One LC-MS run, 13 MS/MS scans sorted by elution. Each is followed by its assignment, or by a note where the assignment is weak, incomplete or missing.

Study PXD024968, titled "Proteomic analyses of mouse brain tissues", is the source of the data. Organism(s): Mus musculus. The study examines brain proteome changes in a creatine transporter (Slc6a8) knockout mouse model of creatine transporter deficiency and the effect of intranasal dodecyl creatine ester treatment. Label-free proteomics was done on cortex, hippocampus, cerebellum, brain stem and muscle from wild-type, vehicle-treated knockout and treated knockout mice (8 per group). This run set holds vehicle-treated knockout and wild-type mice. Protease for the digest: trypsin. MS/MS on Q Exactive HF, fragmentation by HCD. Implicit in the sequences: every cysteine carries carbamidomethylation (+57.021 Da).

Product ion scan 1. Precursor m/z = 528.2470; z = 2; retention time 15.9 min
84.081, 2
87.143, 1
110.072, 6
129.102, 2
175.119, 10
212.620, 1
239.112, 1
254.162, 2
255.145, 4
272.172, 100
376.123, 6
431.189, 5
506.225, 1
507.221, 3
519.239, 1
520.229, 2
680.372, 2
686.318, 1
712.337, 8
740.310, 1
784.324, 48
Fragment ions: none
Hits: unidentified

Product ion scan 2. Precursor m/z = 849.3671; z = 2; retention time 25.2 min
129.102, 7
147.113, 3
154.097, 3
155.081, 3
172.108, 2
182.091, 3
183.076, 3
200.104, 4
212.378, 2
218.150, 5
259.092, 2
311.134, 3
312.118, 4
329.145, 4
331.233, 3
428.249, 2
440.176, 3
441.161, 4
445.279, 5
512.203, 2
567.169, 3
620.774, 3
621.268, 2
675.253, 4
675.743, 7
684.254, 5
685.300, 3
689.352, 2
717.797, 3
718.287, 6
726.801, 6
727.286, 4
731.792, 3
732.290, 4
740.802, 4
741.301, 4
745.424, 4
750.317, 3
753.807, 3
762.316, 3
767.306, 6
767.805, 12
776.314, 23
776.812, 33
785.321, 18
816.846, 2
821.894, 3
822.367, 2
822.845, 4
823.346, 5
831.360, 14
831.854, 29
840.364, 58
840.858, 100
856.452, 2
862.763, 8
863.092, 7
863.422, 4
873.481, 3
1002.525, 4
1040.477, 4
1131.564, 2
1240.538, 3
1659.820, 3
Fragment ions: none
Hits: no reliable match

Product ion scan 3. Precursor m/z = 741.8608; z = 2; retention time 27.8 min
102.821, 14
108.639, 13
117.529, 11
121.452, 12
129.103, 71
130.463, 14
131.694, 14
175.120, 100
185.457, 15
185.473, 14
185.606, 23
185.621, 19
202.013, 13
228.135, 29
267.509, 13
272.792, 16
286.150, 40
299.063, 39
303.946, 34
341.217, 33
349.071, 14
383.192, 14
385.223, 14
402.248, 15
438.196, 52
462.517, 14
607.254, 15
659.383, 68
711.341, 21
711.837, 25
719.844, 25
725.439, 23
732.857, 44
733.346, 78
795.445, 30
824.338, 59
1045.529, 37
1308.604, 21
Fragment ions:
175.12 → y1
228.14 → LN internal
385.22 → y3-NH3
402.25 → y3
438.20 → b4
659.38 → y6
732.86 → precursor-H2O++
733.35 → precursor-NH3++
824.34 → b8
1045.53 → y10
1308.60 → b13
Hits:
- KATDAEADVASLNR plus a sodium ion in place of a proton (+21.982 Da), site not determined (prob. 40%)

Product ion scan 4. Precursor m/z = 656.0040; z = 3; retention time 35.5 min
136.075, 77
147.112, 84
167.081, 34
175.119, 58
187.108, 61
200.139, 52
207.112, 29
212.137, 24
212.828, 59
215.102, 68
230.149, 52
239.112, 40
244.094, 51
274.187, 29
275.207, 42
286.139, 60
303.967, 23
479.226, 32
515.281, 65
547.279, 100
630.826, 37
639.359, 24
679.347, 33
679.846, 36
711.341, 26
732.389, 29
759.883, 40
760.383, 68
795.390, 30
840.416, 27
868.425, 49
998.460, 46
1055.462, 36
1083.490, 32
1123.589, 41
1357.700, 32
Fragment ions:
136.08 → immonium Y
147.11 → y1
212.14 → b2-H2O
230.15 → b2
275.21 → y2
479.23 → b8++
630.83 → y11++
679.35 → y12++
679.85 → y12++ isotope
868.43 → y15++
1123.59 → y10
1357.70 → y12
Hits:
- TKYNTPHDMFDVVAAKK with an M+1 precursor (prob. 90%)
Formula: C88H137N23O26S
Bonds covered: 7 of 16
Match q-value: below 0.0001
Protein: Nebulin (Neb, A0A571BF58)
Taxon: Mus musculus

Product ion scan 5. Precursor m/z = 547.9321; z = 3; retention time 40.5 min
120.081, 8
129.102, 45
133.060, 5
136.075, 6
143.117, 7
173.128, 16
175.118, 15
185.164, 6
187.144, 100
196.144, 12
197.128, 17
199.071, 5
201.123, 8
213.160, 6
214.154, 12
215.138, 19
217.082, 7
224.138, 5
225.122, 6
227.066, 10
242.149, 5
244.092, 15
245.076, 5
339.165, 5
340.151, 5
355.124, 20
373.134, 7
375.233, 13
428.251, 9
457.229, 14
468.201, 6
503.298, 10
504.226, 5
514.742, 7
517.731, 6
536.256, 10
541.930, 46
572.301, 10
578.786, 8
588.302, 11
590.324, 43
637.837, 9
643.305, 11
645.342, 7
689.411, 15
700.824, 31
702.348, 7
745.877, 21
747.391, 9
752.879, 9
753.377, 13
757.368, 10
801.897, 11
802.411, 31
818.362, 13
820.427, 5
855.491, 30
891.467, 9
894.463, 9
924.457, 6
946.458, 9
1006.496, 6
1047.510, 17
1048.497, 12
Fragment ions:
175.12 → y1
214.15 → a2
224.14 → b2-H2O
225.12 → b2-NH3
242.15 → b2
339.17 → b3-H2O
340.15 → b3-NH3
375.23 → y3
428.25 → VSQL internal
468.20 → b4-H2O
514.74 → y9++
517.73 → b9-H2O++
541.93 → precursor-H2O+++
578.79 → y10++
590.32 → y5
643.31 → y11++
700.82 → y12++
757.37 → y13++
820.43 → y7
891.47 → y8
Hits:
- QLDEKDAMVSQLSR with a sodium ion in place of a proton (+21.982 Da); the site is not settled (prob. 90%)
Protein: Myosin-4 (Myh4, Q5SX39)
Taxon: Mus musculus

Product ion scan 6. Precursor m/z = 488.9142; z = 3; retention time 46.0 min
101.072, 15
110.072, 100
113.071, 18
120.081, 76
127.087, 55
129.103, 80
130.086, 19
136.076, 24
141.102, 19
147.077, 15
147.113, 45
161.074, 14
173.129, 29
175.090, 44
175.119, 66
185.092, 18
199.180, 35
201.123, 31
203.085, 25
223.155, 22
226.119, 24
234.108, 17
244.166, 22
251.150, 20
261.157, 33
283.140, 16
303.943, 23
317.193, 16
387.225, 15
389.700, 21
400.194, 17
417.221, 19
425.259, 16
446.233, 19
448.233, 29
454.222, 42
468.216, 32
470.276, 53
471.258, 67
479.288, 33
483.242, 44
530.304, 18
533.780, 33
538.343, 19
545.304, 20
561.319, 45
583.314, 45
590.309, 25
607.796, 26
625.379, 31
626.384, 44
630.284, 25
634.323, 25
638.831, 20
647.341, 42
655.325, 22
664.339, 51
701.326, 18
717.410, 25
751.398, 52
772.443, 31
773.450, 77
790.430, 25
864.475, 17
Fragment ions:
101.07 → immonium Q
110.07 → immonium H
136.08 → immonium Y
175.12 → y1
223.16 → a2
251.15 → b2
400.19 → y3-NH3
417.22 → y3
468.22 → b7++
483.24 → precursor-NH3+++
530.30 → y4
607.80 → y9++
655.33 → y10-H2O++
664.34 → y10++
Hits:
- HLQIIYEINQR with a calcium ion in place of two protons (+37.947 Da); the site is not settled (prob. 90%)

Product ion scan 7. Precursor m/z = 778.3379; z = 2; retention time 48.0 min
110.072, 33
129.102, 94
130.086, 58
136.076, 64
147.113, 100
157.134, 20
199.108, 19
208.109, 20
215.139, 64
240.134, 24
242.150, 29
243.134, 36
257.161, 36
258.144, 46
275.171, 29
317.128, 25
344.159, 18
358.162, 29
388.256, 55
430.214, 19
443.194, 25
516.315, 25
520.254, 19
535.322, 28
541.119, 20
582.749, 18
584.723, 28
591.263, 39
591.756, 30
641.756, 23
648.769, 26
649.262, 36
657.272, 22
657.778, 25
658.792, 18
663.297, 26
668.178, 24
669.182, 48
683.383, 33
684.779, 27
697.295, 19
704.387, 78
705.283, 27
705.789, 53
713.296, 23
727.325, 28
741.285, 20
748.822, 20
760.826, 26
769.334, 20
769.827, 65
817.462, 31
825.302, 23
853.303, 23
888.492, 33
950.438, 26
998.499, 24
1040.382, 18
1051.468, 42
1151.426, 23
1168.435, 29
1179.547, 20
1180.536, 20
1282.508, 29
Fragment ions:
129.10 → y1-H2O
130.09 → y1-NH3
147.11 → y1
215.14 → a2
242.15 → ALG internal
243.13 → b2
257.16 → y2-H2O
258.14 → y2-NH3
275.17 → y2
317.13 → GMQ internal
358.16 → b3
388.26 → y3
430.21 → LGMQ internal
516.32 → y4
648.77 → y11-NH3++
657.27 → y11++
657.78 → y11++ isotope
668.18 → b5
704.39 → y6
769.33 → precursor-H2O++
769.83 → precursor-NH3++
817.46 → y7
888.49 → y8
Hits:
- IEDEQALGMQLQK with an iron(III) ion in place of three protons (+52.911 Da) (unlocalised) (prob. 90%)

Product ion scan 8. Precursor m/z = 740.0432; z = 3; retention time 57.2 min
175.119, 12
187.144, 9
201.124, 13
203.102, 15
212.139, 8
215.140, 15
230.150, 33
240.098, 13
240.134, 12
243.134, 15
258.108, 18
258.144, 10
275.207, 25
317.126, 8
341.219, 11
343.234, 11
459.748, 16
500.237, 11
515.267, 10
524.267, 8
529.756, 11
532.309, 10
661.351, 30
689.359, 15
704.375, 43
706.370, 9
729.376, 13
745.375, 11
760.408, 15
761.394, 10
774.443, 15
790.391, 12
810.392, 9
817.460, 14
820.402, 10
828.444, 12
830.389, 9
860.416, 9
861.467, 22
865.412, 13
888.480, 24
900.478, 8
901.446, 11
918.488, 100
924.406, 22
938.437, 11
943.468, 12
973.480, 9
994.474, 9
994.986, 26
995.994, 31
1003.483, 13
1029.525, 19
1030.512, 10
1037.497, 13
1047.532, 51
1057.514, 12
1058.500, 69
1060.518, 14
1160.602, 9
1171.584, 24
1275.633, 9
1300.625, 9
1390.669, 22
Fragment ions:
201.12 → SL internal
212.14 → b2-H2O
215.14 → LE-CO internal
230.15 → b2
240.10 → EQ-H2O internal
243.13 → LE internal
258.11 → EQ internal
258.14 → y4-NH3++
275.21 → y2
343.23 → b3
459.75 → y8++
500.24 → LEQQ[Deamidated] internal
515.27 → y9-H2O++
524.27 → y9++
529.76 → b9++
532.31 → y4
661.35 → y5
729.38 → b6
745.38 → y13++
828.44 → b7
861.47 → y7
865.41 → y15-NH3++
900.48 → y8-H2O
918.49 → y8
938.44 → y16++
943.47 → b8
994.99 → y17++
1029.53 → y9-H2O
1030.51 → y9-NH3
1047.53 → y9
1058.50 → b9
1171.58 → b10
1275.63 → y11
1300.63 → b11
1390.67 → y12
Hits:
- TKLEQQ[Deamidated]VDDLEGSLEQEKK (prob. 50%)
- TKLEQ[Deamidated]QVDDLEGSLEQEKK (prob. 45%)
The doubt is over which residue is modified.

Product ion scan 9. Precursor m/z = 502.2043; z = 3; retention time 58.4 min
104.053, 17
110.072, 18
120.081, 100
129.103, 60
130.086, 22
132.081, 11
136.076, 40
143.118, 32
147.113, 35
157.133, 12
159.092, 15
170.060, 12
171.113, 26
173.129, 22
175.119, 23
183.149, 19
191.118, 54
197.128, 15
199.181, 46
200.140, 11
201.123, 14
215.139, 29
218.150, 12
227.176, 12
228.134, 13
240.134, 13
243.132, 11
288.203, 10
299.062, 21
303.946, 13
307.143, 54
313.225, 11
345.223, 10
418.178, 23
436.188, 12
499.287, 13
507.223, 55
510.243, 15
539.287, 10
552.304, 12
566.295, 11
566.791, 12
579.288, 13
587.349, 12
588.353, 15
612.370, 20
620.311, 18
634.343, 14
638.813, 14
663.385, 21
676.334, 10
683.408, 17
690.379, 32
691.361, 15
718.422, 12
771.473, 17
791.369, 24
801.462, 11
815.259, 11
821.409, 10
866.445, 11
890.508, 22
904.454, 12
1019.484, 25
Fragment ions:
120.08 → immonium F
129.10 → y1-H2O
130.09 → y1-NH3
147.11 → y1
191.12 → a2
307.14 → y2
418.18 → y3-H2O
436.19 → y3
507.22 → y4
620.31 → y5
Hits:
- AFNELGEALAECK plus an iron(III) ion in place of three protons (+52.911 Da), site not determined (prob. 40%)

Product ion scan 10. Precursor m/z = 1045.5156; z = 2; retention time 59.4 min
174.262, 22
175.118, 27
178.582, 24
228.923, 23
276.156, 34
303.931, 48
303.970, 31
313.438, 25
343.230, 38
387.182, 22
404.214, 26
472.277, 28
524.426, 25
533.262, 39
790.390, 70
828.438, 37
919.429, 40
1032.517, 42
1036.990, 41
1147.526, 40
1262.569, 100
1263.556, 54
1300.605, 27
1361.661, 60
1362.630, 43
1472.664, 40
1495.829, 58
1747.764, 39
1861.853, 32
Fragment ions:
276.16 → y2
343.23 → b3
387.18 → y3-NH3
404.21 → y3
472.28 → b4
533.26 → y4
790.39 → y7
828.44 → b7
919.43 → y8
1032.52 → y9
1036.99 → precursor-NH3++
1147.53 → y10
1262.57 → y11
1300.61 → b11
1361.66 → y12
1472.66 → y13-NH3
1747.76 → y15
Hits:
- TKLEQ[Deamidated]QVDDLEGSLEQEK (prob. 65%)
- TKLEQQ[Deamidated]VDDLEGSLEQEK (prob. 15%)
- TKLEQQVDDLEGSLEQEK with an M+1 precursor (prob. 5%)

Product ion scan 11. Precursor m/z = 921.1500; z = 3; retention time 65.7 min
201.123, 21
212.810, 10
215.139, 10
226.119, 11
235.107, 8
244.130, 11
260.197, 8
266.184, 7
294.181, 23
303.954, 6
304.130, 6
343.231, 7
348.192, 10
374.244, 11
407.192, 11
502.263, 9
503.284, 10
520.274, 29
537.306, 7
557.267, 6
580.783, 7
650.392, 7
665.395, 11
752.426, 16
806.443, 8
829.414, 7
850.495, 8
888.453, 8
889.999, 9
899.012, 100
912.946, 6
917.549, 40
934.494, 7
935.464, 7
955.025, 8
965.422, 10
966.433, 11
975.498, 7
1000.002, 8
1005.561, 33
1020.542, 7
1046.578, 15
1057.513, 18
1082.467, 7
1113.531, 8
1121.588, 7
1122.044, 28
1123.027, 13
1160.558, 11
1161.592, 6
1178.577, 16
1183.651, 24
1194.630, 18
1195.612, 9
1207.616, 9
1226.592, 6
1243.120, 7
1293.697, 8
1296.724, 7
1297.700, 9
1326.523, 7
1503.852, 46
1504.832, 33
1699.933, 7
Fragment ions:
201.12 → b2
294.18 → PPV internal
343.23 → y3
348.19 → b3
665.40 → y6
752.43 → y13++
850.50 → y15++
899.01 → y16++
955.03 → y17-NH3++
965.42 → b9
966.43 → b9 isotope
1020.54 → y18++
1194.63 → y10
1207.62 → y22++
1293.70 → y11
1503.85 → y13
1699.93 → y15
Hits:
- SLFSSAENEPPVPLVGNW[Oxidation]RPPQPVK (prob. 35%)

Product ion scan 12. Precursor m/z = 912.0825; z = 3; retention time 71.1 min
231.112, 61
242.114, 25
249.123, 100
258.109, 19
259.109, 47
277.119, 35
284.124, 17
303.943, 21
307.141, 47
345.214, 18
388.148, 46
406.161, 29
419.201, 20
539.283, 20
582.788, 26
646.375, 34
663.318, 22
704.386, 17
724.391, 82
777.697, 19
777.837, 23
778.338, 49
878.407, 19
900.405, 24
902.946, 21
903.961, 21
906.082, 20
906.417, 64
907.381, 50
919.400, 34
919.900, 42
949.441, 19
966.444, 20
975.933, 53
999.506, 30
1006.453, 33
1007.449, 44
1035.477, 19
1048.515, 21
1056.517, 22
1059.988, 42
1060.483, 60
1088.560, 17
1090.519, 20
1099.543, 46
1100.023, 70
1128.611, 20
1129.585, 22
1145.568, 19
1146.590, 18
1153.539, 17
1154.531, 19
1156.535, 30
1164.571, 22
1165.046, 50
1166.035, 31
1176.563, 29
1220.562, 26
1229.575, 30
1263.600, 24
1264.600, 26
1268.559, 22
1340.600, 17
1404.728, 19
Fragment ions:
249.12 → a2
259.11 → b2-H2O
277.12 → b2
388.15 → b3-H2O
406.16 → b3
704.39 → y6
878.41 → y15++
906.08 → precursor-H2O+++
906.42 → precursor-NH3+++
1090.52 → y19-H2O++
1099.54 → y19++
1156.54 → y20-NH3++
1165.05 → y20++
1220.56 → y21-H2O++
1229.58 → y21++
Hits:
- EFEMSNLQSKIEDEQALGMQLQK with a calcium ion in place of two protons (+37.947 Da); the site is not settled (prob. 40%)

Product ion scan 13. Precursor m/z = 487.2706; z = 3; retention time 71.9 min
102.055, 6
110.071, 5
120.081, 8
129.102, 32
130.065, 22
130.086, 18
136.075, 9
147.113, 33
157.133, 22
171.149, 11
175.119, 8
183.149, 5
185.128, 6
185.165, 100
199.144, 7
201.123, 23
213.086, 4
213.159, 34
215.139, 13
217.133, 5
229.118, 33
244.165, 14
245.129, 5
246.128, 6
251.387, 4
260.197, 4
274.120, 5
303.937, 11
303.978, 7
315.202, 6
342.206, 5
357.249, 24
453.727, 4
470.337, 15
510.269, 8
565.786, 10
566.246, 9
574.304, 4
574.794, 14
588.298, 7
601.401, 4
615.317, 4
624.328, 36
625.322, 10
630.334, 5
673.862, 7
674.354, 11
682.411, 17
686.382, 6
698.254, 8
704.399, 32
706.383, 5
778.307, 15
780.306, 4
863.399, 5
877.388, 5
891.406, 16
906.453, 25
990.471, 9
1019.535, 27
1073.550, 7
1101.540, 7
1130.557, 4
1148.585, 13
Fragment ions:
102.06 → immonium E
129.10 → y1-H2O
130.09 → y1-NH3
147.11 → y1
171.15 → VV-CO internal
185.17 → a2
199.14 → VV internal
201.12 → IS internal
213.09 → DP internal
213.16 → b2
229.12 → VE internal
260.20 → y2
357.25 → y3
453.73 → y8++
470.34 → y4
510.27 → y9++
565.79 → y10-H2O++
574.79 → y10++
615.32 → y11-H2O++
624.33 → y11++
673.86 → y12++
686.38 → y6-H2O
704.40 → y6
906.45 → y8
990.47 → b9
1019.54 → y9
1130.56 → y10-H2O
1148.59 → y10
Hits:
- LVVEISDPDLPLK, carrying a sodium ion in place of a proton (+21.982 Da) at an undetermined site (prob. 90%)
Protein: Myosin-binding protein C, fast-type (Mybpc2, Q5XKE0)
Taxon: Mus musculus